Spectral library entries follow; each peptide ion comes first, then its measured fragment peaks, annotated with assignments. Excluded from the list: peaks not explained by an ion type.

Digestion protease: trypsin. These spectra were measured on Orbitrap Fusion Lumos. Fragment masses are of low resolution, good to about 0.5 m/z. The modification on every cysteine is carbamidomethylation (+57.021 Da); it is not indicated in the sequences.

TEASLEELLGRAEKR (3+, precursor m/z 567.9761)
203.2 / 7 (a2+)
231.2 / 8 (b2+)
302.3 / 2 (b3+)
303.3 / 3 (y2+)
536.6 / 5 (y9++)
562.1 / 3 (precursor-H2O+++)
601.1 / 13 (y10++)
657.5 / 11 (y11++)
701.2 / 33 (y12++)
727.8 / 9 (y13-H2O++ or y13-NH3++)
736.7 / 100 (y13++)
792.1 / 4 (y14-H2O++)
801.2 / 10 (y14++)
Confidence in the match: confident

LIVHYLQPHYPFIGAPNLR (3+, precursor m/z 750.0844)
199.3 / 4 (a2+)
227.2 / 4 (b2+)
434.4 / 2 (b7++)
463.4 / 4 (b4+)
493.1 / 5 (y9++)
499.4 / 4 (y4+)
551.6 / 15 (b9++)
570.4 / 2 (y5+)
574.6 / 3 (y10++)
626.5 / 4 (b5+)
627.4 / 17 (y6+)
633.1 / 6 (b10++)
739.6 / 5 (b6+)
740.5 / 14 (y7+)
811.7 / 3 (b13++)
867.6 / 20 (b7+)
875.6 / 3 (b15++)
887.6 / 10 (y8+)
893.7 / 11 (y15++)
962.3 / 11 (y16++)
964.6 / 4 (b8+)
967.6 / 3 (y9-NH3+)
984.6 / 100 (y9+)
1011.8 / 6 (y17++)
1101.7 / 5 (b9+)
1147.7 / 17 (y10+)
1264.7 / 3 (b10+)
1284.7 / 3 (y11+)
1381.8 / 15 (y12+)
Confidence in the match: confident

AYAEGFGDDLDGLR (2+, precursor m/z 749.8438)
207.1 / 20 (a2+)
235.1 / 20 (b2+)
306.2 / 13 (b3+)
345.3 / 15 (y3+)
407.2 / 2 (a4+)
435.2 / 2 (b4+)
460.2 / 5 (y4+)
504.4 / 3 (y9++)
573.4 / 11 (y5+)
611.5 / 3 (a6+)
623.8 / 4 (y12-H2O++)
688.4 / 16 (y6+)
741.1 / 2 (precursor-H2O++)
803.5 / 10 (y7+)
860.4 / 71 (y8+)
1007.5 / 31 (y9+)
1046.5 / 3 (y10-H2O+)
1064.5 / 100 (y10+)
1175.6 / 12 (y11-H2O+)
1193.6 / 44 (y11+)
1246.6 / 2 (y12-H2O+)
1264.6 / 49 (y12+)
Confidence in the match: confident

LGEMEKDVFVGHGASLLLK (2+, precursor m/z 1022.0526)
300.2 / 31 (b3+)
373.3 / 21 (y3+)
560.4 / 17 (b5+)
573.5 / 19 (y5+)
688.4 / 17 (b6+)
700.6 / 23 (b13++)
701.5 / 40 (y7+)
742.7 / 28 (y14++)
779.7 / 52 (b15++)
785.5 / 28 (b7-H2O+)
803.4 / 47 (b7+)
838.6 / 21 (y8+)
872.8 / 21 (y16++)
874.5 / 15 (a8+)
892.8 / 47 (b17++)
895.6 / 86 (y9+)
902.5 / 44 (b8+)
965.7 / 24 (y18++)
994.7 / 55 (y10+)
1049.6 / 35 (b9+)
1141.8 / 86 (y11+)
1148.6 / 34 (b10+)
1205.7 / 22 (b11+)
1240.8 / 63 (y12+)
1314.7 / 14 (a12+)
1337.9 / 27 (y13-H2O+)
1342.7 / 29 (b12+)
1355.8 / 100 (y13+)
1452.7 / 32 (b14-H2O+)
1470.8 / 22 (b14+)
1483.9 / 51 (y14+)
1557.8 / 16 (b15+)
1612.9 / 29 (y15+)
1670.9 / 20 (b16+)
1784.0 / 16 (b17+)
Confidence in the match: confident